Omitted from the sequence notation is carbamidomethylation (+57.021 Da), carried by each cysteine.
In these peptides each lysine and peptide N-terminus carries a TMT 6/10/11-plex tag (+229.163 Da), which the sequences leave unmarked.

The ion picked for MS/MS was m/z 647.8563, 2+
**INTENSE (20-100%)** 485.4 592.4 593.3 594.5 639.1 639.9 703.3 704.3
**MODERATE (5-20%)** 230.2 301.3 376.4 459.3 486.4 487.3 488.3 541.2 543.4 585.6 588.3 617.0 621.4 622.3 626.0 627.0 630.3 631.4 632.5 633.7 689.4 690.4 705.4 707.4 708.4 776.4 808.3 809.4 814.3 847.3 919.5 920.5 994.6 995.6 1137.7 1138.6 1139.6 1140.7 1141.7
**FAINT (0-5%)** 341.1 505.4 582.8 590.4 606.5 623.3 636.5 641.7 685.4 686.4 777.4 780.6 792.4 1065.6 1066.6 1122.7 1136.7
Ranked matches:
  AWTN(+0.98)SEK: high
Modifications: deamidation on N4; Elemental formula: C52[13C]8H93N11[15N]2O18; Calculated monoisotopic mass: 1293.6971 Da; Precursor error: +0.8 ppm; Share of listed intensity explained: 53%; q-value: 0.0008; Protein match: Serpin B8 (SERPINB8, P50452); Location: 252-258; Precursor neutral mass: 1293.698 Da
Matched peaks: {"301.3": "b1", "376.4": "y1", "459.3": "a2", "487.3": "b2", "505.4": "y2", "588.3": "b3", "592.4": "y3", "593.3": "y3 isotope", "639.1": "precursor-H2O++", "685.4": "b4-H2O", "689.4": "y4-H2O", "703.3": "b4", "704.3": "b4 isotope", "707.4": "y4", "708.4": "y4 isotope", "808.3": "y5", "809.4": "y5 isotope", "919.5": "b6", "994.6": "y6"}

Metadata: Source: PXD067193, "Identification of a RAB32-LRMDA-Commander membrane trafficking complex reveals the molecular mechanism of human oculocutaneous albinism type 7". The sample derives from Homo sapiens. The proteins had been digested by trypsin. Which fragmentation method? CID. Fragment tolerance: 0.5 m/z.